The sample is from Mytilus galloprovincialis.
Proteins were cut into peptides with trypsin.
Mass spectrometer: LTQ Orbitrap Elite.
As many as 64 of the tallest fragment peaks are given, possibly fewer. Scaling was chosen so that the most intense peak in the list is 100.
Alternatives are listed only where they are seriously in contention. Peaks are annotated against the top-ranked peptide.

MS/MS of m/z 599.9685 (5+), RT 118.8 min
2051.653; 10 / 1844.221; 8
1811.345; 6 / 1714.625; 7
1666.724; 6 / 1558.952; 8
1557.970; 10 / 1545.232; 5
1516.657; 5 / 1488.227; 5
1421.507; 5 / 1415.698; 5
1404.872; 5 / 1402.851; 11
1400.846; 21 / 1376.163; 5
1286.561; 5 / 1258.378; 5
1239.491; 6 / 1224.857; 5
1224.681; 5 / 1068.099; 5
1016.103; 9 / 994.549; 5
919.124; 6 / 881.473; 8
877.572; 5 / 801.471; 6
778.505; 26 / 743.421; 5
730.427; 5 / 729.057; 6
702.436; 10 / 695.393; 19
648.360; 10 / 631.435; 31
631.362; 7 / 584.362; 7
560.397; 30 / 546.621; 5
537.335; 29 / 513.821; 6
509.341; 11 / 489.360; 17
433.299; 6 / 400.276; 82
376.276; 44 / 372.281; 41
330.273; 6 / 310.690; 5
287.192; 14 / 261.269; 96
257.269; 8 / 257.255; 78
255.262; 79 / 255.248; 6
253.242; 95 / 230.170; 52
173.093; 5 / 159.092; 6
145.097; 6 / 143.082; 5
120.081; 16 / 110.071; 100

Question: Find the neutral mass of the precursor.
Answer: 2994.806 Da [(m/z − 1.00728) × 5].

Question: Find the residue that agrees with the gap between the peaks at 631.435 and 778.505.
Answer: Peak-to-peak difference 147.070; matches phenylalanine (F), residue mass 147.068.

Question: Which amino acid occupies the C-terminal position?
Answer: Lysine, written K.

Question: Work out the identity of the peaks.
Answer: 376.276: y1; 489.360: y2; 560.397: y3; 631.435: y4; 778.505: y5; 877.572: y6; 1557.970: y10; 287.192: b1; 400.276: b2; 537.335: b3; 994.549: b8; 310.690: b4-H2O++; 372.281: a2; 509.341: a3; 584.362: int(PK(tmt)E); 631.362: int(DASK(tmt)); 110.071: Imm-H; 120.081: Imm-F; 230.170: intact tag

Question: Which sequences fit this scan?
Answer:
  (tmt)-GIHTAVDASK(tmt)PPK(tmt)EVFAAIK(tmt) (0.99)

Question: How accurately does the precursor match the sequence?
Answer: Against the calculated m/z of 599.9681, the error is +0.7 ppm.

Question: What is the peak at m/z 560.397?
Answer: Identity of m/z 560.397: y3 - the last 3 residues (AIK), charge 1+.

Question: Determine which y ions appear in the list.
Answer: y1, y2, y3, y4, y5, y6 and y10.

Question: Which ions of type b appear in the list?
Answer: b1, b2, b3 and b8.